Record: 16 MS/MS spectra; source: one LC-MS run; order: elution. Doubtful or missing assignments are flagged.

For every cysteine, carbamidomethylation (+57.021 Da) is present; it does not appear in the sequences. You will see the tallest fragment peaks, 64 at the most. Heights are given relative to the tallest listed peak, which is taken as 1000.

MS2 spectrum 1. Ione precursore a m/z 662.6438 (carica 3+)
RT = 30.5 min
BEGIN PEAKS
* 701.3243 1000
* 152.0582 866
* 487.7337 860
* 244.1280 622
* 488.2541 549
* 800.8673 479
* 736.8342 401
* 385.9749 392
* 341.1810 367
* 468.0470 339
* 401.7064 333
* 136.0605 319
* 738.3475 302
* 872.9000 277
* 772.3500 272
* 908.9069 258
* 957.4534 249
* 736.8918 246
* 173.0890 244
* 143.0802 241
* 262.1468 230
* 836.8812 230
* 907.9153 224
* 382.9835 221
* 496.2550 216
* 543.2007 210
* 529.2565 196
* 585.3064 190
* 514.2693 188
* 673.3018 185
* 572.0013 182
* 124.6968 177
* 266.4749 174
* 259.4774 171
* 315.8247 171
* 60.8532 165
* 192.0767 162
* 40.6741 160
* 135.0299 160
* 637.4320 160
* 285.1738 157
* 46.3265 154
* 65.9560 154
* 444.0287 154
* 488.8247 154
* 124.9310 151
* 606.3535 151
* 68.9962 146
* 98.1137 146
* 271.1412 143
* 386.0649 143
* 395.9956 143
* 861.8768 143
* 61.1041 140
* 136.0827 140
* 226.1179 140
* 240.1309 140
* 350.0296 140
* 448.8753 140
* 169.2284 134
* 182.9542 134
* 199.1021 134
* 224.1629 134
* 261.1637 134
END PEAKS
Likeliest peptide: TAAAAGAAGPSADGDASRPESR (90%)
Modifications: none | Species: Chlamydomonas reinhardtii
Explained peaks: 701.3243 (y14^2+) | 487.7337 (y9^2+) | 244.1280 (b3) | 488.2541 (y4) | 800.8673 (y17^2+) | 736.8342 (y15^2+) | 401.7064 (y7^2+) | 772.3500 (y16^2+) | 957.4534 (y9-NH3) | 173.0890 (b2) | 262.1468 (y2) | 496.2550 (b7-H2O) | 543.2007 (int. PSADGD) | 585.3064 (b8) | 514.2693 (b7) | 271.1412 (int. AAAG) | 226.1179 (b3-H2O)

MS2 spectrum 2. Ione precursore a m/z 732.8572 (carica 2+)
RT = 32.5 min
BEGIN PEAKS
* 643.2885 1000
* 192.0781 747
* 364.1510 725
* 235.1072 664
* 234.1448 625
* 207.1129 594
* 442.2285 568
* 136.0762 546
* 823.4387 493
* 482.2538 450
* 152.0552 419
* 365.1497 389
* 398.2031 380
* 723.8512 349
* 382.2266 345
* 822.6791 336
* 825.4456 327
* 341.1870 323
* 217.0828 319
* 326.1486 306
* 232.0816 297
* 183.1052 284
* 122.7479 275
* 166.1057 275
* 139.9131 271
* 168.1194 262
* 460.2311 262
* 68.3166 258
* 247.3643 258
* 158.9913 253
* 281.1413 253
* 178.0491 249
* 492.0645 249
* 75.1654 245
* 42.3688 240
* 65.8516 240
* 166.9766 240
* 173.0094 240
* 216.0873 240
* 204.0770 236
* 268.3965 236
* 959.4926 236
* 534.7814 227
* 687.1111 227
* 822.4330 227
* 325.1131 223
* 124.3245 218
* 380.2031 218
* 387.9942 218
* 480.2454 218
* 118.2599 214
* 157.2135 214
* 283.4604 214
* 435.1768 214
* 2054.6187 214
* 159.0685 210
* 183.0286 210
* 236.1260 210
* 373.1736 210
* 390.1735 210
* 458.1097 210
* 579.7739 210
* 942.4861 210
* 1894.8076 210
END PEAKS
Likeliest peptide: AYEAAHPDKTFSK (99%)
Modifications: none | Species: Chlamydomonas reinhardtii
Explained peaks: 643.2885 (b6) | 364.1510 (b3) | 235.1072 (b2) | 234.1448 (y2) | 207.1129 (a2) | 442.2285 (int. PDKT) | 136.0762 (imm Y) | 482.2538 (y4) | 723.8512 (precursor-H2O^2+) | 959.4926 (y8) | 822.4330 (y7) | 480.2454 (y8^2+)

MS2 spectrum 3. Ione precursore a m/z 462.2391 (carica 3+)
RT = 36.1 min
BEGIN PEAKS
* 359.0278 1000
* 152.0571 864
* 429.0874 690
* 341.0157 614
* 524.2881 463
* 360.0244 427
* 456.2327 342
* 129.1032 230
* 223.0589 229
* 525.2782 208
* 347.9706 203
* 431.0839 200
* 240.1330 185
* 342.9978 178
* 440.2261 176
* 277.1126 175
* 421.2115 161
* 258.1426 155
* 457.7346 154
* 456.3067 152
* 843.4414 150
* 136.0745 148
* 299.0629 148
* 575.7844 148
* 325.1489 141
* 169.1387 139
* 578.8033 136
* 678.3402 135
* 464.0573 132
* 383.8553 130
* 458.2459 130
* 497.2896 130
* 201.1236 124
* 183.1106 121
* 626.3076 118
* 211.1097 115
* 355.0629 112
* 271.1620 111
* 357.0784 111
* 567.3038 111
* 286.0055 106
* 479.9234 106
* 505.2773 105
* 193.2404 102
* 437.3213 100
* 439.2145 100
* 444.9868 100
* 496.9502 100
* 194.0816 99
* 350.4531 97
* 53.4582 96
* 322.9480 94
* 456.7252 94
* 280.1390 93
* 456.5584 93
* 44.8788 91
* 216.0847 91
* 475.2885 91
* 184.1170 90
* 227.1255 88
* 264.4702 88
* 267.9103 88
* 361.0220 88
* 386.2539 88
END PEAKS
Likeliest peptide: EVNKAFEKYEK (65%); or none of these (35%)
Explained peaks: 524.2881 (b5-H2O) | 456.2327 (precursor-H2O^3+) | 129.1032 (y1-H2O) | 421.2115 (y3-H2O) | 258.1426 (y2-H2O) | 457.7346 (y7^2+) | 843.4414 (y6) | 136.0745 (imm Y) | 325.1489 (b3-H2O) | 578.8033 (y9^2+) | 678.3402 (y5-H2O) | 201.1236 (a2) | 211.1097 (b2-H2O) | 567.3038 (y4) | 439.2145 (y3) | 456.5584 (precursor-NH3^3+) | 227.1255 (b4-H2O^2+)

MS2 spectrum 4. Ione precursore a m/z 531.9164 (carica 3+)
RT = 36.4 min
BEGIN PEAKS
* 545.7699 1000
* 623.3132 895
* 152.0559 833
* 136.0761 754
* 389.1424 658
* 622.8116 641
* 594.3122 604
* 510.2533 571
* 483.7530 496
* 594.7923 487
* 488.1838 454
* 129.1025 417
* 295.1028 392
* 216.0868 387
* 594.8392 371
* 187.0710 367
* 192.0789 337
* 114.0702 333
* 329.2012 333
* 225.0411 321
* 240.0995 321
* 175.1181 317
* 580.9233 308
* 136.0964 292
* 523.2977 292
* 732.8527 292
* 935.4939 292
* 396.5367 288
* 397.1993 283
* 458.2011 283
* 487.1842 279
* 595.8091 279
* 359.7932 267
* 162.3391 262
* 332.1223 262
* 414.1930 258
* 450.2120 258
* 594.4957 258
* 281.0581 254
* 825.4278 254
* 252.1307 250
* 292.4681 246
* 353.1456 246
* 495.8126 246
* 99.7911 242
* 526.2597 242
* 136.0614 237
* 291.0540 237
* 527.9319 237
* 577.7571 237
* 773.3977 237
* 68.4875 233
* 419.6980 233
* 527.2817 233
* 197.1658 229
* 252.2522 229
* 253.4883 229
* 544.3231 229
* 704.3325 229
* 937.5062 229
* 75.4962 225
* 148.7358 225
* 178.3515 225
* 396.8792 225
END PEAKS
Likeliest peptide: EGYGPAGGGGYREPAR (90%)
Modifications: none | Species: Chlamydomonas reinhardtii
Explained peaks: 545.7699 (y11^2+) | 623.3132 (y13^2+ 13C) | 136.0761 (imm Y) | 389.1424 (b4-H2O) | 622.8116 (y13^2+) | 510.2533 (y10^2+) | 187.0710 (b2) | 175.1181 (y1) | 732.8527 (y15^2+) | 332.1223 (b3-H2O) | 773.3977 (y6-H2O) | 704.3325 (y14^2+)

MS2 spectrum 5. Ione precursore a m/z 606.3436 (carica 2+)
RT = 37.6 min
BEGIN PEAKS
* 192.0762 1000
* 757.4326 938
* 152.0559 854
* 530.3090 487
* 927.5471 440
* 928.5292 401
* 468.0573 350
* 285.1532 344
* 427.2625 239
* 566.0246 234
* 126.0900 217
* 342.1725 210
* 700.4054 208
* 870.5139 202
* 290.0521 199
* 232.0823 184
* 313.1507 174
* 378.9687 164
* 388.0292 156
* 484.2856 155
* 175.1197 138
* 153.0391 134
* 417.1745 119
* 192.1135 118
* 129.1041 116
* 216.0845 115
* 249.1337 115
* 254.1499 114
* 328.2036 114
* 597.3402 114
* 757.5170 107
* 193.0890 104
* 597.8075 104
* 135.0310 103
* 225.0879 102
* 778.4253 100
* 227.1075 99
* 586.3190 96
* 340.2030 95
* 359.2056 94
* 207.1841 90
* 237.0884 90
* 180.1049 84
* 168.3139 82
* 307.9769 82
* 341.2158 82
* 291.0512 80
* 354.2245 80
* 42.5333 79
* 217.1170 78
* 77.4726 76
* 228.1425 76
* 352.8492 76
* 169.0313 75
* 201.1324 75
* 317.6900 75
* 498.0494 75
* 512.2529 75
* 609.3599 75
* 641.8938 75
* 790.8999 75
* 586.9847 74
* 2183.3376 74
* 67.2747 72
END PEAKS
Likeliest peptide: AGGVGLNIIGANR (90%)
Modifications: none | Species: Chlamydomonas reinhardtii
Explained peaks: 757.4326 (y7) | 530.3090 (y5) | 927.5471 (y9) | 285.1532 (b4) | 342.1725 (b5) | 870.5139 (y8) | 175.1197 (y1) | 597.3402 (precursor-H2O^2+) | 341.2158 (int. LNI)

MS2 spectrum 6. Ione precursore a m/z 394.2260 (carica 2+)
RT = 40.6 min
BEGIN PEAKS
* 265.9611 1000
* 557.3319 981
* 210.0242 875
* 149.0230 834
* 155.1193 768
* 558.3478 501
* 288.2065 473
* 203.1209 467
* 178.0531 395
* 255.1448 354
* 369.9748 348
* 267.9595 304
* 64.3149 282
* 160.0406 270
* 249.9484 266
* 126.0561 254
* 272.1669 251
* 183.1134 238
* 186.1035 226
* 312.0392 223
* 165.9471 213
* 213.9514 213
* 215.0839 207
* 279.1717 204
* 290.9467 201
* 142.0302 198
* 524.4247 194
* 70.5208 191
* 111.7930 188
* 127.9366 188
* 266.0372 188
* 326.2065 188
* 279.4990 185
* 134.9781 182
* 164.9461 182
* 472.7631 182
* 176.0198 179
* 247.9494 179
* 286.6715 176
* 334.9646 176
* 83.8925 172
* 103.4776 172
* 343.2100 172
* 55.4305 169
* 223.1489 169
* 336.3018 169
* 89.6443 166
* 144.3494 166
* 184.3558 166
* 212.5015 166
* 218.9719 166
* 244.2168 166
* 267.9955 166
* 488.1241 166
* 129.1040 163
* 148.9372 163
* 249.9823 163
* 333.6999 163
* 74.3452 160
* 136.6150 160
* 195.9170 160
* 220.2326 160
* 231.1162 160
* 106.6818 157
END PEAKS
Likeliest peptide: VMTIAPR (65%); or none of these (35%)
Explained peaks: 557.3319 (y5) | 203.1209 (a2) | 255.1448 (y2-NH3) | 272.1669 (y2) | 279.1717 (y5^2+) | 343.2100 (y3) | 231.1162 (b2)

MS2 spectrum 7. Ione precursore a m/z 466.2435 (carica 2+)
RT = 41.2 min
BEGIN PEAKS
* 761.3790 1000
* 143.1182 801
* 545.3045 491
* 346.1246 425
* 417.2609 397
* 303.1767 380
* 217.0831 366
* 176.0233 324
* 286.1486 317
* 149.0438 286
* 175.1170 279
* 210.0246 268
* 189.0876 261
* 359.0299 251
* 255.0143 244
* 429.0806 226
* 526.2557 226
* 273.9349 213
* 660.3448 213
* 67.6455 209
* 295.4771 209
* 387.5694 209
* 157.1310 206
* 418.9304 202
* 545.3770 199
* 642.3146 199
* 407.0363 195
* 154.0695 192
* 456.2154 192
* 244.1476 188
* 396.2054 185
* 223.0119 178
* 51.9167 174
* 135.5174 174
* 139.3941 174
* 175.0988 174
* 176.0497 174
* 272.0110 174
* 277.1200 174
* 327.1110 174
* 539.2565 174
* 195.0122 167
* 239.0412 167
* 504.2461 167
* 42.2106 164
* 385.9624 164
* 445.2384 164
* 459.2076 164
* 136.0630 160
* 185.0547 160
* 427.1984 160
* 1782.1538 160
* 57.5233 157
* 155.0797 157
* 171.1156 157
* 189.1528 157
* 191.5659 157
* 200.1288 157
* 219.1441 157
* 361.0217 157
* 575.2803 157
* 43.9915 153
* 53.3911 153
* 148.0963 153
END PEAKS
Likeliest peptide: GITDEIQR (55%); or none of these (45%)
Explained peaks: 761.3790 (y6) | 143.1182 (a2) | 545.3045 (y4) | 346.1246 (int. TDE) | 303.1767 (y2) | 286.1486 (y2-NH3) | 175.1170 (y1) | 642.3146 (y5-H2O) | 459.2076 (int. ITDE) | 171.1156 (b2)

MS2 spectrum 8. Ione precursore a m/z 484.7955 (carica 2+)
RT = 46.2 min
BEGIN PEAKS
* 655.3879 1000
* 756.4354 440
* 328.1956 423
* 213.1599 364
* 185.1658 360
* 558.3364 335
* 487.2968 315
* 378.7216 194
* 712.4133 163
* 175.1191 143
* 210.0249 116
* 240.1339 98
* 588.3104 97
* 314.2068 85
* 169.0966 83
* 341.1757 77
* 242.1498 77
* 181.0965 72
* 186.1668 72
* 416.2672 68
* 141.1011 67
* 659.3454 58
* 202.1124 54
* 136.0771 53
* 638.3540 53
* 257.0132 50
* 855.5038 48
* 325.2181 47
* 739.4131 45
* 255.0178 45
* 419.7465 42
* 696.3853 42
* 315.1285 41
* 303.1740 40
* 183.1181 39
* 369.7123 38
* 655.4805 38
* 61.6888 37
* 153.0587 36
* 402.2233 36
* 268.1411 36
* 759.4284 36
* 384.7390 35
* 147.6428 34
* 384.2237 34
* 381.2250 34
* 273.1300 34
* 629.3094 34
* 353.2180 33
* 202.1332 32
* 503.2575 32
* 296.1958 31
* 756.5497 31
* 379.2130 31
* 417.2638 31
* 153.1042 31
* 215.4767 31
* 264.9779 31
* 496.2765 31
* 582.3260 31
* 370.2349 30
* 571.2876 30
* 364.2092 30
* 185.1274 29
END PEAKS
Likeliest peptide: LVTPAALQR (99%)
Modifications: none | Species: Chlamydomonas reinhardtii
Explained peaks: 655.3879 (y6) | 756.4354 (y7) | 328.1956 (y6^2+) | 213.1599 (b2) | 185.1658 (a2) | 558.3364 (y5) | 487.2968 (y4) | 378.7216 (y7^2+) | 175.1191 (y1) | 240.1339 (int. PAA) | 314.2068 (b3) | 169.0966 (int. PA) | 242.1498 (int. LQ) | 186.1668 (a2 13C) | 141.1011 (int. PA-CO) | 638.3540 (y6-NH3) | 855.5038 (y8) | 739.4131 (y7-NH3) | 419.7465 (y8-NH3^2+) | 303.1740 (y2) | 369.7123 (y7-H2O^2+) | 384.2237 (int. AALQ) | 353.2180 (int. PAAL) | 296.1958 (b3-H2O) | 185.1274 (int. AL)

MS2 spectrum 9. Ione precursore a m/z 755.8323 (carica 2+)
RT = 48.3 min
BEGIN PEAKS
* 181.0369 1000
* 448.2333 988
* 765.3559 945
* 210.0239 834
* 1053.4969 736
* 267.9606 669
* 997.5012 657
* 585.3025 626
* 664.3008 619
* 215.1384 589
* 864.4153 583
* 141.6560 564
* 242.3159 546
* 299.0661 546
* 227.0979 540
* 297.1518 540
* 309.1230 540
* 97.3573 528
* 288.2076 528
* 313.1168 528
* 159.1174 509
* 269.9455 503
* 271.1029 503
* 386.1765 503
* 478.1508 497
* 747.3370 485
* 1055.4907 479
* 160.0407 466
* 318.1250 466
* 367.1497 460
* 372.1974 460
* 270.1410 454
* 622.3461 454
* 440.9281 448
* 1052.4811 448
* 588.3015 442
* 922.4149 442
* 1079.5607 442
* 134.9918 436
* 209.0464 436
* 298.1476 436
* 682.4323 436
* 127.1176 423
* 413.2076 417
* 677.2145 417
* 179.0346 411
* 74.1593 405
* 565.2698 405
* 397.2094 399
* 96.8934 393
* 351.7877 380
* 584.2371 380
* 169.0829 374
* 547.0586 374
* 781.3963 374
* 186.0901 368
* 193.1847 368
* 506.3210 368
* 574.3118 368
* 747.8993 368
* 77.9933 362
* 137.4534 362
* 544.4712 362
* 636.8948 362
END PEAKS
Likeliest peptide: GQDSAGMVTTDWSR (90%)
Modifications: none | Species: Chlamydomonas reinhardtii
Explained peaks: 448.2333 (y3) | 765.3559 (y6) | 664.3008 (y5) | 864.4153 (y7) | 747.3370 (y6-H2O) | 1052.4811 (y9) | 186.0901 (b2)

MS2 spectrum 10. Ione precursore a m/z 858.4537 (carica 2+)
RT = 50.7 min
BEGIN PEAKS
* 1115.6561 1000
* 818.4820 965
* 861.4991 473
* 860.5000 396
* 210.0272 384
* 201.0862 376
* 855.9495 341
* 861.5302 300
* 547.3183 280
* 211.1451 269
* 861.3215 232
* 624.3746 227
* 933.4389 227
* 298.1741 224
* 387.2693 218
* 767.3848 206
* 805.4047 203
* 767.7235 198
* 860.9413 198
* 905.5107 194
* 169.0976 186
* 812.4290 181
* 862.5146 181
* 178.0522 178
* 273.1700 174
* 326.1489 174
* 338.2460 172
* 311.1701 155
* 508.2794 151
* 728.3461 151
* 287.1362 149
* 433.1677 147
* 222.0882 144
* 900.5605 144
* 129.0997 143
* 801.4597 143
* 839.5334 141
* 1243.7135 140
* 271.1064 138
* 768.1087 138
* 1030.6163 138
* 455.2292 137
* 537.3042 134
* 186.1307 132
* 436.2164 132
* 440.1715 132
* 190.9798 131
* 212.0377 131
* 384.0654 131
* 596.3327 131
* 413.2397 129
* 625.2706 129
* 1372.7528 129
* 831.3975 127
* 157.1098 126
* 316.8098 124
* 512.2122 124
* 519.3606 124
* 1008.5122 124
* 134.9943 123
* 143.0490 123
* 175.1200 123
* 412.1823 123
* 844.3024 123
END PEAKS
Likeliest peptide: GGGATEGAPLSPPPAAIPR (90%)
Modifications: none | Species: Chlamydomonas reinhardtii
Explained peaks: 1115.6561 (y11) | 818.4820 (y8) | 547.3183 (int. PPPAAI) | 624.3746 (y6) | 298.1741 (int. PLS) | 905.5107 (y9) | 326.1489 (b5-H2O) | 287.1362 (int. GGAT) | 801.4597 (y8-NH3) | 1243.7135 (y13) | 1372.7528 (y14) | 512.2122 (b7-H2O) | 175.1200 (y1)

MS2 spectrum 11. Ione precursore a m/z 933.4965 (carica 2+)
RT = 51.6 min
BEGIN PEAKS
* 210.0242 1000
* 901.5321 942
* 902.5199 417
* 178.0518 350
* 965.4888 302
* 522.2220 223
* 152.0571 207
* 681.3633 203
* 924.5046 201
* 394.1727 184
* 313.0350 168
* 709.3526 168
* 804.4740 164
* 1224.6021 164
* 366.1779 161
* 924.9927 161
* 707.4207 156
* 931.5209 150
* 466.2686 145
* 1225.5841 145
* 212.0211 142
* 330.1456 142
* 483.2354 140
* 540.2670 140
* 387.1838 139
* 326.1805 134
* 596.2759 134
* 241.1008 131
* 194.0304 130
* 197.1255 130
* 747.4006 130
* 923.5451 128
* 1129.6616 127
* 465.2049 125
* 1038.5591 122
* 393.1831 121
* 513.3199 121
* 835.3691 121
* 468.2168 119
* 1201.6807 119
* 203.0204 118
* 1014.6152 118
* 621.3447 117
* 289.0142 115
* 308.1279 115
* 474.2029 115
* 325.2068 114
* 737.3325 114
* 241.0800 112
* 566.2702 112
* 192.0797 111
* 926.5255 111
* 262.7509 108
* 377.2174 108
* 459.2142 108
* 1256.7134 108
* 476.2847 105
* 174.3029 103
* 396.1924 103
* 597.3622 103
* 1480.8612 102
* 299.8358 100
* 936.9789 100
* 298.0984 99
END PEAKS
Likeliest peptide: QGAPGAGAGAGGLPPPPPLAGR (90%)
Modifications: none | Species: Chlamydomonas reinhardtii
Explained peaks: 901.5321 (y9) | 965.4888 (b13) | 522.2220 (b7-NH3) | 924.5046 (precursor-H2O^2+) | 394.1727 (b5-NH3) | 804.4740 (y8) | 924.9927 (precursor-NH3^2+) | 707.4207 (y7) | 465.2049 (b6-NH3) | 393.1831 (b5-H2O) | 513.3199 (y5) | 835.3691 (b12-NH3) | 1014.6152 (y10) | 1256.7134 (y14)

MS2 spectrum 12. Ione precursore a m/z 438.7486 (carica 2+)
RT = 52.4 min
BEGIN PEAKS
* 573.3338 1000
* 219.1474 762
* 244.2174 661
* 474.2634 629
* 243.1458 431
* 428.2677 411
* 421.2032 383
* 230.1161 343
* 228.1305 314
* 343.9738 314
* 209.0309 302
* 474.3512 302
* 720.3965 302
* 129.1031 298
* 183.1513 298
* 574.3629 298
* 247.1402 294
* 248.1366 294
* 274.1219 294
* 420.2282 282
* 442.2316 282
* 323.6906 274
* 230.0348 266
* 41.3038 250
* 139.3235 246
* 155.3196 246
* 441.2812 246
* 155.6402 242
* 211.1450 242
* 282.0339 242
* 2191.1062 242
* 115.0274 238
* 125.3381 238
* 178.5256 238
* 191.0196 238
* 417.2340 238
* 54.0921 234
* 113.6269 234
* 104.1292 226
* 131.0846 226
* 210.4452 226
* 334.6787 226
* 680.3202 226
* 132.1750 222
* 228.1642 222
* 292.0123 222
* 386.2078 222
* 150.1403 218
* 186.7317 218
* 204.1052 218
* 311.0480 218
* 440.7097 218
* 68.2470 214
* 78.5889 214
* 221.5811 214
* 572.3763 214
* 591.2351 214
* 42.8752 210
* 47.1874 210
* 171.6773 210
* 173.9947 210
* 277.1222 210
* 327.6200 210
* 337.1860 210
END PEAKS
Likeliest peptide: GVFVALDR (65%); or none of these (35%)
Explained peaks: 573.3338 (y5) | 474.2634 (b5) | 720.3965 (y6) | 129.1031 (a2) | 386.2078 (y3-NH3)

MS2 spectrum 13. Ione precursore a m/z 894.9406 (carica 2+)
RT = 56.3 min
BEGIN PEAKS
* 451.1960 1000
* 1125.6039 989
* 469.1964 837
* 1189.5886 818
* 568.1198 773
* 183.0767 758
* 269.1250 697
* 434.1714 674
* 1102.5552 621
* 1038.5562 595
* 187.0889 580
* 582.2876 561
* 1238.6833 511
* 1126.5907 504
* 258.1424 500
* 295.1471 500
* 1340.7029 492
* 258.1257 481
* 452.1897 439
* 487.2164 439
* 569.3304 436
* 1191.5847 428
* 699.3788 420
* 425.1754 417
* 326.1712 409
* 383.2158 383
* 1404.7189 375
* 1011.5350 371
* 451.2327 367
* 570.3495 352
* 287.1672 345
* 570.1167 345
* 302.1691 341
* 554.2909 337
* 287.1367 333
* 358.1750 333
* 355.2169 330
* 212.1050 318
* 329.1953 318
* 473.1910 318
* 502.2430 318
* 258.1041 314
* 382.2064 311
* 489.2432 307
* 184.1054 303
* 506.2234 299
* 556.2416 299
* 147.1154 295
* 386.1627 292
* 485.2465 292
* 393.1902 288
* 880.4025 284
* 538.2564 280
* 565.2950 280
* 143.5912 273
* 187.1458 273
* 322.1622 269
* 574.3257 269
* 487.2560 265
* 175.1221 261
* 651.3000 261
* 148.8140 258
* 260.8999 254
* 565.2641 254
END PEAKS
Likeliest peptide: EAGQTISPELEQLAM(ox)R (90%)
Modifications: oxidation on M15 | Species: Chlamydomonas reinhardtii
Explained peaks: 469.1964 (b5-H2O) | 1189.5886 (y10) | 183.0767 (b2-H2O) | 269.1250 (int. GQT-H2O) | 1102.5552 (y9) | 1038.5562 (y9-CH4SO) | 582.2876 (b6-H2O) | 487.2164 (b5) | 699.3788 (y6-CH4SO) | 302.1691 (int. TIS) | 287.1367 (int. GQT) | 329.1953 (y3-CH4SO) | 258.1041 (b3) | 489.2432 (y4-NH3) | 386.1627 (b4) | 393.1902 (y3) | 175.1221 (y1)

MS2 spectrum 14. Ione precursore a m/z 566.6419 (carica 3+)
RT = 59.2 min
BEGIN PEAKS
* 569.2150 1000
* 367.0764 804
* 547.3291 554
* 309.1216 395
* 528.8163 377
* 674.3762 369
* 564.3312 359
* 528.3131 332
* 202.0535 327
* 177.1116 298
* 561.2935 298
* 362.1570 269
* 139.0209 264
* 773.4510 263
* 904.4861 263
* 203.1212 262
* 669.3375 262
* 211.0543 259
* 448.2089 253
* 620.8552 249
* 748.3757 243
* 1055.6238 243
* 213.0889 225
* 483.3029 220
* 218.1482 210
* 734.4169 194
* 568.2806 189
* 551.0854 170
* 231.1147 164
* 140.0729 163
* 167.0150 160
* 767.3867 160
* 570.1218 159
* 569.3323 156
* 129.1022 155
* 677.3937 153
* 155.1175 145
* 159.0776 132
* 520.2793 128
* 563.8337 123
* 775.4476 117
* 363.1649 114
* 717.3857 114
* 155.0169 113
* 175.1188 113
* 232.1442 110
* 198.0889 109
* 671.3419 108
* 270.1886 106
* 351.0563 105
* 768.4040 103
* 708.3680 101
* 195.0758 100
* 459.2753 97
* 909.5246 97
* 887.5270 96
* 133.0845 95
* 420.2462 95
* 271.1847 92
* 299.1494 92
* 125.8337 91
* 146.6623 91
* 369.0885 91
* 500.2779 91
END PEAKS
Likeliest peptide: ETNLNAPAIKEWLAK (90%)
Modifications: none | Species: Chlamydomonas reinhardtii
Explained peaks: 528.8163 (y9^2+ 13C) | 528.3131 (y9^2+) | 620.8552 (y11^2+) | 1055.6238 (y9) | 213.0889 (b2-H2O) | 218.1482 (y2) | 734.4169 (y13^2+) | 129.1022 (y1-H2O) | 677.3937 (y12^2+) | 563.8337 (y10^2+) | 887.5270 (y7) | 500.2779 (y4-NH3)

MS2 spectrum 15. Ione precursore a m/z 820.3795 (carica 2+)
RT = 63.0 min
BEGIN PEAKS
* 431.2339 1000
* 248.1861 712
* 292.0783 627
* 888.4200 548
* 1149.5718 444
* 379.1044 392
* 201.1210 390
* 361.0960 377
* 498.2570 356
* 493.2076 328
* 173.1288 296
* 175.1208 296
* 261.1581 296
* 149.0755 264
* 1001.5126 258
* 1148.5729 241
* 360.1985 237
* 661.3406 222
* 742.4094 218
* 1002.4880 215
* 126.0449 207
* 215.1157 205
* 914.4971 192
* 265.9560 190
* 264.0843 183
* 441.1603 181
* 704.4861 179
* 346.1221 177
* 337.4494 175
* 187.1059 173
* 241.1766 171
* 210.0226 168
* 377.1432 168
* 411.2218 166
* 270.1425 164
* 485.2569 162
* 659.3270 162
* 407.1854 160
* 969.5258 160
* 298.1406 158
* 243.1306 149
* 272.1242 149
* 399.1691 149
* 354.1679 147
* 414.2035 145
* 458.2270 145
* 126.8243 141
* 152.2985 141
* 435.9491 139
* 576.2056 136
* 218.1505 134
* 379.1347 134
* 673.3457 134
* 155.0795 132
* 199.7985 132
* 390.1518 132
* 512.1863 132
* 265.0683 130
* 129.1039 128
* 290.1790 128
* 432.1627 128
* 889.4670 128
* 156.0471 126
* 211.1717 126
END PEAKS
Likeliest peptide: MCSLFINDLDAGAGR (99%)
Modifications: only the fixed ones
Explained peaks: 431.2339 (y5) | 292.0783 (b2) | 888.4200 (y9) | 379.1044 (b3) | 361.0960 (b3-H2O) | 175.1208 (y1) | 1001.5126 (y10) | 1148.5729 (y11) | 360.1985 (y4) | 215.1157 (y2-NH3) | 264.0843 (a2) | 414.2035 (y5-NH3)

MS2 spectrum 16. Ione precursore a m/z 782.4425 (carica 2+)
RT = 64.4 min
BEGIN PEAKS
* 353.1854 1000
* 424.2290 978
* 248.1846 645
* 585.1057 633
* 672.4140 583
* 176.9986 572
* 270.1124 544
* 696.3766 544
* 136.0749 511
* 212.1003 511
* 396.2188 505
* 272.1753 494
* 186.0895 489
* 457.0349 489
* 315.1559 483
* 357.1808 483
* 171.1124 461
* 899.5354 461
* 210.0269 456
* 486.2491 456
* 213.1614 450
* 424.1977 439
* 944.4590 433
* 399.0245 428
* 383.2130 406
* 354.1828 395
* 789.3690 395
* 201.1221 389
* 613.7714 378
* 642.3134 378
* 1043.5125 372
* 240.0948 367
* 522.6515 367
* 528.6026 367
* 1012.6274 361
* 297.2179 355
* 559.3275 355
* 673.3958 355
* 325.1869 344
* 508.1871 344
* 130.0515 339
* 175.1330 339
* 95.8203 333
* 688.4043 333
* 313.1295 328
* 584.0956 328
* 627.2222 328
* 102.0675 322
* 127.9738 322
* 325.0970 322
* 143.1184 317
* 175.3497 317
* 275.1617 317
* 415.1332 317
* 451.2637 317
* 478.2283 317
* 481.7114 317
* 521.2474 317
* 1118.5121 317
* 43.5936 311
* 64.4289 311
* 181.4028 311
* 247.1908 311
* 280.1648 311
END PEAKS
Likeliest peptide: (pyro)-QQLALQQVIVTSPR (90%)
Modifications: cyclisation to pyroglutamate on the N-terminus | Species: Chlamydomonas reinhardtii
Explained peaks: 353.1854 (b3) | 424.2290 (b4) | 672.4140 (y6) | 212.1003 (a2) | 272.1753 (y2) | 899.5354 (y8) | 559.3275 (y5) | 325.1869 (a3)

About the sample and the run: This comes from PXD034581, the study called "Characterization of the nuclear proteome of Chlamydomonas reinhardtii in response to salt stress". Derived from Chlamydomonas reinhardtii. The study examines how the green alga Chlamydomonas reinhardtii adapts to moderate salt stress, which raises neutral lipid content without slowing growth. Exponential-phase cultures were given 0.1 M NaCl or plain TAP medium for 24 hours, and the nuclear proteome was compared in three biological replicates per condition. Nuclei isolated and nuclear proteins extracted (CelLytic PN kit); DTT reduction, iodoacetamide alkylation, trypsin digestion, C18 STAGE-tip desalting; nanoLC (Acquity, BEH130 C18, 85 min gradient) with CaptiveSpray on a Q-TOF maXis 3G, LC-MS/MS. The sample: strain: CC-503 cw92 mt+; material: cells; extract: nuclear proteins; medium: TAP medium; time: 24 h. Peptides were generated by digestion with trypsin. Note that the instrument was maXis.